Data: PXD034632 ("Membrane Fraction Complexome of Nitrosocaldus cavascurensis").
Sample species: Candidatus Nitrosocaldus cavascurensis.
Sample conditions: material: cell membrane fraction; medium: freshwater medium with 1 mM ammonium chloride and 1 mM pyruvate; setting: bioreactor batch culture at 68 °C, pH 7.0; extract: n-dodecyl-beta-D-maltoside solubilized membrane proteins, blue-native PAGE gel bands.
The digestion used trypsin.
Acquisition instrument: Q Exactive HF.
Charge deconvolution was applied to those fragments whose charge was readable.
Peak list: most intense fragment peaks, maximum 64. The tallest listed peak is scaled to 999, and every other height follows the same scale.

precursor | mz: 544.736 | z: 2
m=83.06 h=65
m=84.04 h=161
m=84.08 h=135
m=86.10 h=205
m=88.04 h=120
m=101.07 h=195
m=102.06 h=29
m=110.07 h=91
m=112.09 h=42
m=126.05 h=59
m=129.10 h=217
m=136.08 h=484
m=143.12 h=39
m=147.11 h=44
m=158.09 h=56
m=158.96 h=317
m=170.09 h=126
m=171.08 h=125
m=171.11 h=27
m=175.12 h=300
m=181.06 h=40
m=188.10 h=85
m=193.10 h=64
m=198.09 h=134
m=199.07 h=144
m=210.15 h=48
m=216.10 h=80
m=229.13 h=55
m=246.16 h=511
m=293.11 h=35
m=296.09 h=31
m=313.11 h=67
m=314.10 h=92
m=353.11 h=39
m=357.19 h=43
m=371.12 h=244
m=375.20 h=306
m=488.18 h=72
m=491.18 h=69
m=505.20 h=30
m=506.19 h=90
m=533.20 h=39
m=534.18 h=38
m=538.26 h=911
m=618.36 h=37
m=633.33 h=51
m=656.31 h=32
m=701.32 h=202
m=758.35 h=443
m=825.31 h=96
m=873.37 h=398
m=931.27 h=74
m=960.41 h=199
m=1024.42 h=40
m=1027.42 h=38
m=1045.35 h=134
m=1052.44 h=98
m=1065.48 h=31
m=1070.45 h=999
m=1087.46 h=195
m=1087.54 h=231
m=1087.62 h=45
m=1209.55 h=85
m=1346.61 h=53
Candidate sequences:
#1 QSDGYYEAR (secure)
Chemical formula: C46H65N13O18
Matched intensity: 57%
Backbone bonds with an ion: 8 of 8
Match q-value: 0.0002
Neutral mass: 1087.457 Da
Order taken from the database: none
Fragment annotation: imm(E-H2O) at 84.04, imm(D) at 88.04, a1+ at 101.07, imm(E) at 102.06, imm(R-NH3) at 112.09, imm(Y) at 136.08, y1-NH3+ at 158.09, y1+ at 175.12, a2+ at 188.10, b2-H2O+ at 198.09, b2-NH3+ at 199.07, b2+ at 216.10, y2-NH3+ at 229.13, y2+ at 246.16, internal YE at 293.11, b3-H2O+ at 313.11, b3-NH3+ at 314.10, y3-H2O+ at 357.19, b4-NH3+ at 371.12, y3+ at 375.20, b5-H2O+ at 533.20, b5-NH3+ at 534.18, y4+ at 538.26, y5+ at 701.32, y6+ at 758.35, b7-H2O+ at 825.31, y7+ at 873.37, y8+ at 960.41